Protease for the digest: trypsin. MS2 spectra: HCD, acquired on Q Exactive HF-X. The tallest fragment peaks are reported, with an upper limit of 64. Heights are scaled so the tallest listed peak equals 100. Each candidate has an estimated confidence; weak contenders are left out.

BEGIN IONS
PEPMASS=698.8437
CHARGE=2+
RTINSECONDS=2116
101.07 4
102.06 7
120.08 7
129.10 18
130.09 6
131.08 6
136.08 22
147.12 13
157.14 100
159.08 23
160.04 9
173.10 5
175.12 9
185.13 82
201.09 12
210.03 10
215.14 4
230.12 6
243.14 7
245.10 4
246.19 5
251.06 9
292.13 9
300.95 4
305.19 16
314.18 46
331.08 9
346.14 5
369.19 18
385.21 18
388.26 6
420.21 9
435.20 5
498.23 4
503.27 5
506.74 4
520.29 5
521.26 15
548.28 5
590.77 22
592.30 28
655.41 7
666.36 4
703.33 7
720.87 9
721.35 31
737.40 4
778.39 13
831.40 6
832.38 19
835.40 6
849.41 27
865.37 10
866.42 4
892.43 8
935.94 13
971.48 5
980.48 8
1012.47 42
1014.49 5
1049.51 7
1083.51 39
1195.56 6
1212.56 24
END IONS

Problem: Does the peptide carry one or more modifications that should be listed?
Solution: None to report.

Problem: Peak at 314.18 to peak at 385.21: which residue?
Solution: The residue matching the gap of 71.03 is alanine (A), residue mass 71.04.

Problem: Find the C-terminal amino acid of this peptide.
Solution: That is lysine (K).

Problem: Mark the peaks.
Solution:
147.12: y1
305.19: y3
420.21: y4
521.26: y5
592.30: y6
721.35: y7
849.41: y8
1012.47: y9
506.74: y9 2+
1083.51: y10
1212.56: y11
185.13: b2
314.18: b3
385.21: b4
548.28: b5
129.10: y1-H2O
130.09: y1-NH3
703.33: y7-H2O
831.40: y8-H2O
832.38: y8-NH3
157.14: a2
520.29: a5
131.08: GT-CO internal
159.08: GT internal
173.10: AT internal
201.09: EA internal
215.14: LE-CO internal
243.14: LE internal
292.13: YQ internal
101.07: immonium Q
102.06: immonium E
136.08: immonium Y

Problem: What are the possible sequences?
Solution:
1) ALEAYQEATDGTK [99%]